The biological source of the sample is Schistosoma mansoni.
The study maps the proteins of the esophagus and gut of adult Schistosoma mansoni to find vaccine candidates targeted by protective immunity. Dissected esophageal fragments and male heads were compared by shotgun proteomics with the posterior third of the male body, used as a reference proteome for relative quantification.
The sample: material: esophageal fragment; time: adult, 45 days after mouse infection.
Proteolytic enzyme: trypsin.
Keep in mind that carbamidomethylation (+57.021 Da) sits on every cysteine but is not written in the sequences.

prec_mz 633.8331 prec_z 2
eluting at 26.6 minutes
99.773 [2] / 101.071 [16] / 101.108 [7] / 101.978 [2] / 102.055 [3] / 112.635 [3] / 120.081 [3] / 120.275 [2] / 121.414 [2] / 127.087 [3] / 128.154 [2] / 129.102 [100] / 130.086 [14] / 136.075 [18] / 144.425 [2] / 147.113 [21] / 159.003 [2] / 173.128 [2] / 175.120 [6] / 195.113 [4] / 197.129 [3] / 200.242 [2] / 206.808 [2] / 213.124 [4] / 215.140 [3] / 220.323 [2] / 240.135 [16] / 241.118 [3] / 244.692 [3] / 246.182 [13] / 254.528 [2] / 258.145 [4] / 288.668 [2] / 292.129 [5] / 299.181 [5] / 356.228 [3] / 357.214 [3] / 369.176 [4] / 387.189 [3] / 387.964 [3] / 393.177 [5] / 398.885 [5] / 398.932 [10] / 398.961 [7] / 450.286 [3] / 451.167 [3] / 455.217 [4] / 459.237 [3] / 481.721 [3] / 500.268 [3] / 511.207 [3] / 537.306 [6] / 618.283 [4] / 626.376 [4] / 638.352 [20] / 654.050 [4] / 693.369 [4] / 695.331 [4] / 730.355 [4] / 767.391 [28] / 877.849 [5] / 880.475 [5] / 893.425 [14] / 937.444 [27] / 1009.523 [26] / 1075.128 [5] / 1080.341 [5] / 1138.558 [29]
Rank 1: KEEIETYQVK, very high
Formula: C56H91N13O20 | Calculated monoisotopic mass: 1265.6503 Da | Matched intensity: 69% | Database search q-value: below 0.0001 | Neutral mass: 1265.652 Da | Order not fixed by the main ion series: none
Fragment matches: 101.071 [imm. Q], 101.108 [a1], 102.055 [imm. E], 129.102 [y1-H2O], 130.086 [y1-NH3], 136.075 [imm. Y], 147.113 [y1], 240.135 [b2-H2O], 241.118 [b2-NH3], 246.182 [y2], 258.145 [b2], 292.129 [int. YQ], 356.228 [y3-H2O], 357.214 [y3-NH3], 369.176 [b3-H2O], 387.189 [b3], 393.177 [int. TYQ], 500.268 [b4], 537.306 [y4], 638.352 [y5], 730.355 [b6], 767.391 [y6], 880.475 [y7], 893.425 [b7], 1009.523 [y8], 1138.558 [y9]